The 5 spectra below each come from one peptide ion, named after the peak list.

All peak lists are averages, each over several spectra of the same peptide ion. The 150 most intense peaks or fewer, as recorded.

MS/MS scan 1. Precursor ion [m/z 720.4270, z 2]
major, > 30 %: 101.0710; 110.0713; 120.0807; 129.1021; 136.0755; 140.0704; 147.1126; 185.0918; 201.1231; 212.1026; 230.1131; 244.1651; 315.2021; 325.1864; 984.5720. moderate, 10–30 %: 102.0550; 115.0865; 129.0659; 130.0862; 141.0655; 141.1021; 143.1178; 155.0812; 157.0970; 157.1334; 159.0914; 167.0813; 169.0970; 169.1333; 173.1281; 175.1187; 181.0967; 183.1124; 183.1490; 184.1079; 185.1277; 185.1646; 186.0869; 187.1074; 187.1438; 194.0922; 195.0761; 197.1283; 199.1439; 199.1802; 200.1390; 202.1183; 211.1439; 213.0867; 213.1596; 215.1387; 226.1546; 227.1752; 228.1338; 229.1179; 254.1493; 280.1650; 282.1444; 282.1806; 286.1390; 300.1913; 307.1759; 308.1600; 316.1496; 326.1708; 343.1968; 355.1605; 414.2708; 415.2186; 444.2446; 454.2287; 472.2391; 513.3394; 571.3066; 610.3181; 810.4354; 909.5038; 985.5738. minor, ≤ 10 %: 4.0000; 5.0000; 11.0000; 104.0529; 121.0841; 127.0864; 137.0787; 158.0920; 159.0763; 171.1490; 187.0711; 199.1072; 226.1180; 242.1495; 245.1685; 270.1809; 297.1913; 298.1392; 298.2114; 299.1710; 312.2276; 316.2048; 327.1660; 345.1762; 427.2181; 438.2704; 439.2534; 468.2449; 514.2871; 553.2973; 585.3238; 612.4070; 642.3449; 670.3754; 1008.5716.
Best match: QTLLGN[Deamidated]SLVVVAPK
Reliability: firm
Next best: none
Intensity explained: 40%
Organism: Escherichia coli
Peak annotations:
244.1651 → y2
212.1026 → b2-18
129.1021 → y1-18
230.1131 → b2
315.2021 → y3
325.1864 → b3-18
147.1126 → y1
101.0710 → a1
984.5720 → y10
343.1968 → b3
213.0867 → b2-17
414.2708 → y4
202.1183 → a2
130.0862 → y1-17
226.1546 → y2-18
282.1806 → internal SLV-18
985.5738 → y10 M+1
513.3394 → y5
909.5038 → b9-18
326.1708 → b3-17
286.1390 → internal LGN[Deamidated]
610.3181 → b6-18
810.4354 → b8-18
300.1913 → internal SLV
415.2186 → internal N[Deamidated]SLV
316.1496 → internal N[Deamidated]SL
1008.5716 → b10-18
245.1685 → y2 M+1
298.1392 → internal N[Deamidated]SL-18
298.2114 → internal VVV
438.2704 → b4-18
612.4070 → y6
270.1809 → internal VVA
297.1913 → y3-18
316.2048 → y3 M+1
439.2534 → b4-17
312.2276 → internal LVV

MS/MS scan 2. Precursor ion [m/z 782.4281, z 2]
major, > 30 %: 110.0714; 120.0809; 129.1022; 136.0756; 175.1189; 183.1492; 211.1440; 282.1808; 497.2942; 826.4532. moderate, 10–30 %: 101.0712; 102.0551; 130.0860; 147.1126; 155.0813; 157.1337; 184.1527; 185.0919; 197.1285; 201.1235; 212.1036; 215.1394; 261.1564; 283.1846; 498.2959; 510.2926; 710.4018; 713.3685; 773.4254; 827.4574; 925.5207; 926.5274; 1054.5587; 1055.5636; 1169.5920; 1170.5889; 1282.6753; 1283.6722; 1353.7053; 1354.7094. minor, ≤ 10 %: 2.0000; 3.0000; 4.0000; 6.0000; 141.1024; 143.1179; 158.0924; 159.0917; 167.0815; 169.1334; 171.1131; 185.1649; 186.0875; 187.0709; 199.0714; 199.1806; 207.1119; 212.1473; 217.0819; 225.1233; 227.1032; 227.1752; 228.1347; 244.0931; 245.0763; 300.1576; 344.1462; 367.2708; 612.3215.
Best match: PIALDEVITDGHKR
Reliability: firm
Next best: none
Intensity explained: 64%
Organism: Escherichia coli
Peak annotations:
183.1492 → a2
110.0714 → H immonium
282.1808 → b3
211.1440 → b2
497.2942 → y4
175.1189 → y1
826.4532 → y7
713.3685 → y6
1169.5920 → y10
1353.7053 → y12
1170.5889 → y10 M+1
1054.5587 → y9
925.5207 → y8
1354.7094 → y12 M+1
827.4574 → y7 M+1
498.2959 → y4 M+1
773.4254 → p-18^2+
1055.5636 → y9 M+1
510.2926 → b5
283.1846 → b3 M+1
184.1527 → a2 M+1
1282.6753 → y11
102.0551 → E immonium
215.1394 → internal IT
197.1285 → internal IT-18
1283.6722 → y11 M+1
926.5274 → y8 M+1
344.1462 → internal DEV
199.0714 → internal TD-18
245.0763 → internal DE
612.3215 → y5
217.0819 → internal TD
158.0924 → y1-17
300.1576 → internal ALD
212.1473 → b2 M+1

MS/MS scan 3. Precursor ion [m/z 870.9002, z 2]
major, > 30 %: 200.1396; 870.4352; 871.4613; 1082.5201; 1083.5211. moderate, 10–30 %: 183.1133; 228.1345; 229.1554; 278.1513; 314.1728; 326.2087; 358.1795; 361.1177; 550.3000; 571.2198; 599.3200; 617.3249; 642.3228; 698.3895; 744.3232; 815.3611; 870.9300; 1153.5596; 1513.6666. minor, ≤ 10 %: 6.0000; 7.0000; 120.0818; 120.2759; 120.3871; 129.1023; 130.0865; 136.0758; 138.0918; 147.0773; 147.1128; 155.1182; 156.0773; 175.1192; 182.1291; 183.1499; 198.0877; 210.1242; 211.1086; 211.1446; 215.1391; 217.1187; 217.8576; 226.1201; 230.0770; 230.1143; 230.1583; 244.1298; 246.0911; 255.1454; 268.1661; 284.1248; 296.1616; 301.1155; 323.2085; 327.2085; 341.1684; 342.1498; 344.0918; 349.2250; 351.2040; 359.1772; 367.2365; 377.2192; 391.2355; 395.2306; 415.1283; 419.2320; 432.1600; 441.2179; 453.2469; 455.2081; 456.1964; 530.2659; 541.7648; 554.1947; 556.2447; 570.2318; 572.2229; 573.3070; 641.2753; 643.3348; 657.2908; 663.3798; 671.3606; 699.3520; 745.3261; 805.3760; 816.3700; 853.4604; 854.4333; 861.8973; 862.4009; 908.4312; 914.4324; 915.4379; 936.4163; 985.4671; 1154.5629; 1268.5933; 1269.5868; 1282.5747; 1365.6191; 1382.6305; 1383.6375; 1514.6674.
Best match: QVMNDAPAVASTDYMK
Reliability: firm
Next best: none
Intensity explained: 47%
Organism: Escherichia coli
Peak annotations:
1082.5201 → y10
200.1396 → a2
1083.5211 → y10 M+1
815.3611 → y7
228.1345 → b2
1153.5596 → y11
744.3232 → y6
361.1177 → internal MND
571.2198 → b5-17
278.1513 → y2
1513.6666 → y14
1514.6674 → y14 M+1
210.1242 → b2-18
570.2318 → b5-18
862.4009 → p-18^2+ M+1
268.1661 → internal PAV
129.1023 → y1-18
861.8973 → p-18^2+
914.4324 → y8
1382.6305 → y13
147.1128 → y1
985.4671 → y9
136.0758 → Y immonium
1268.5933 → y12
1154.5629 → y11 M+1
641.2753 → b6-18
745.3261 → y6 M+1
246.0911 → internal MN
301.1155 → internal NDA
230.0770 → internal ND
441.2179 → y3
816.3700 → y7 M+1
130.0865 → y1-17
359.1772 → b3
1383.6375 → y13 M+1
342.1498 → b3-17
284.1248 → internal DAP
657.2908 → y5
556.2447 → y4
432.1600 → internal MNDA
1269.5868 → y12 M+1
915.4379 → y8 M+1
572.2229 → b5-17 M+1
341.1684 → b3-18
211.1086 → b2-17
541.7648 → y10^2+
1282.5747 → b13-18
908.4312 → b9-18
455.2081 → b4-18
456.1964 → b4-17

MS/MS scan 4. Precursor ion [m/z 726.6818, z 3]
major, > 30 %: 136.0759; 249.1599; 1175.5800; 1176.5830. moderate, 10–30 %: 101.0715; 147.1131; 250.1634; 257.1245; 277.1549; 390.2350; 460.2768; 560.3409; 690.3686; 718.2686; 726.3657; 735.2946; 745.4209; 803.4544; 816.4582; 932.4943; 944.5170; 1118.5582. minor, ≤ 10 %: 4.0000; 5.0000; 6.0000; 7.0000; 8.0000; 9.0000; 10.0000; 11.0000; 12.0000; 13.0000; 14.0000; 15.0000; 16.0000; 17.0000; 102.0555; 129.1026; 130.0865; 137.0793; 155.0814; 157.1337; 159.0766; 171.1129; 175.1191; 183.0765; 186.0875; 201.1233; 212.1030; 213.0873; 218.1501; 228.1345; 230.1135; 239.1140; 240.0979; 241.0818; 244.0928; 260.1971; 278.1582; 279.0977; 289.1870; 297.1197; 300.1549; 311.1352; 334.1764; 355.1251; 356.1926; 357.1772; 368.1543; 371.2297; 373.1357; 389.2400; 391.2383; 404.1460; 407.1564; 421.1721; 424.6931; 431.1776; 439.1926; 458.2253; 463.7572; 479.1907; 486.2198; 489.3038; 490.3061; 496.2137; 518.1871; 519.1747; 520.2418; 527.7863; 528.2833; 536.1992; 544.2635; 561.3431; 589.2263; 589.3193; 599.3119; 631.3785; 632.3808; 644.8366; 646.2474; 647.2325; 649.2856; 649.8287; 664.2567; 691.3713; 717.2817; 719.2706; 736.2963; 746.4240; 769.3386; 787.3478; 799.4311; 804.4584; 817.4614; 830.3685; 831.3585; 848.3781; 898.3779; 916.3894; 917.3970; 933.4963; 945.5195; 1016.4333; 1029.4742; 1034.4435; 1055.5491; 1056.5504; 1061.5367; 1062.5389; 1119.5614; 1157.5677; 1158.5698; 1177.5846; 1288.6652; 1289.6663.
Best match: QEYDQALADAQ[Deamidated]QANAAVTAAK
Reliability: good
Next best: none
Intensity explained: 46%
Organism: Escherichia coli
Peak annotations:
136.0759 → Y immonium
816.4582 → y9
735.2946 → b6
745.4209 → y8
390.2350 → y4
718.2686 → b6-17
944.5170 → y10
147.1131 → y1
101.0715 → a1
257.1245 → internal ANA
560.3409 → y6
817.4614 → y9 M+1
244.0928 → internal DQ
489.3038 → y5
240.0979 → b2-18
631.3785 → y7
717.2817 → b6-18
129.1026 → y1-18
736.2963 → b6 M+1
218.1501 → y2
137.0793 → Y immonium M+1
289.1870 → y3
945.5195 → y10 M+1
746.4240 → y8 M+1
848.3781 → b7
664.2567 → b5
201.1233 → y2-17
407.1564 → internal YDQ
300.1549 → internal LAD
130.0865 → y1-17
719.2706 → b6-17 M+1
1055.5491 → y11-18
647.2325 → b5-17
536.1992 → b4
518.1871 → b4-18
1034.4435 → b9
831.3585 → b7-17
519.1747 → b4-17
830.3685 → b7-18
230.1135 → a2
186.0875 → internal AN
279.0977 → internal YD
646.2474 → b5-18
1016.4333 → b9-18
391.2383 → y4 M+1
463.7572 → y10-18^2+
561.3431 → y6 M+1
421.1721 → b3
241.0818 → b2-17
632.3808 → y7 M+1
102.0555 → E immonium
171.1129 → internal AV
1056.5504 → y11-18 M+1
799.4311 → y9-17
490.3061 → y5 M+1
404.1460 → b3-17
356.1926 → internal NAAV

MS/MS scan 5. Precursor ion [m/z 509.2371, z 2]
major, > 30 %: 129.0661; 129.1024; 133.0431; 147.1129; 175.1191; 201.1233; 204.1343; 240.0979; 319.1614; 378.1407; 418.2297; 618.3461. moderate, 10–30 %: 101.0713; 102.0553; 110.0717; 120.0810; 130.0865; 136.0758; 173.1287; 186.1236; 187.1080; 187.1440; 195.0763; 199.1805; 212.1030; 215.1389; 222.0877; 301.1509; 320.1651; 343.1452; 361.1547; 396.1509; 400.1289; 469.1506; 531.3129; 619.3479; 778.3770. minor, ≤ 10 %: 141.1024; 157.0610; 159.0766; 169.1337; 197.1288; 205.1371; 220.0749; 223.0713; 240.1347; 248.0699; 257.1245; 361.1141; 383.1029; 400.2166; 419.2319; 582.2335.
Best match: Q[Gln->pyro-Glu]QC[Carbamidomethyl]SLVDGK
Reliability: firm
Next best: none
Intensity explained: 72%
Organism: Escherichia coli
Peak annotations:
204.1343 → y2
319.1614 → y3
129.1024 → y1-18
240.0979 → b2
133.0431 → C(cam) immonium
418.2297 → y4
201.1233 → internal SL
147.1129 → y1
618.3461 → y6
531.3129 → y5
130.0865 → y1-17
212.1030 → a2
400.1289 → b3
778.3770 → y7
469.1506 → b4-18
186.1236 → y2-18
101.0713 → Q immonium
173.1287 → internal SL-28
187.1080 → y2-17
222.0877 → b2-18
361.1547 → internal C[Carbamidomethyl]SL
619.3479 → y6 M+1
320.1651 → y3 M+1
343.1452 → internal C[Carbamidomethyl]SL-18
301.1509 → y3-18
400.2166 → y4-18
223.0713 → b2-17
419.2319 → y4 M+1
248.0699 → internal C[Carbamidomethyl]S
220.0749 → internal C[Carbamidomethyl]S-28
582.2335 → b5-18
383.1029 → b3-17
205.1371 → y2 M+1

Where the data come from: The sample derives from Escherichia coli. Fragmentation by HCD.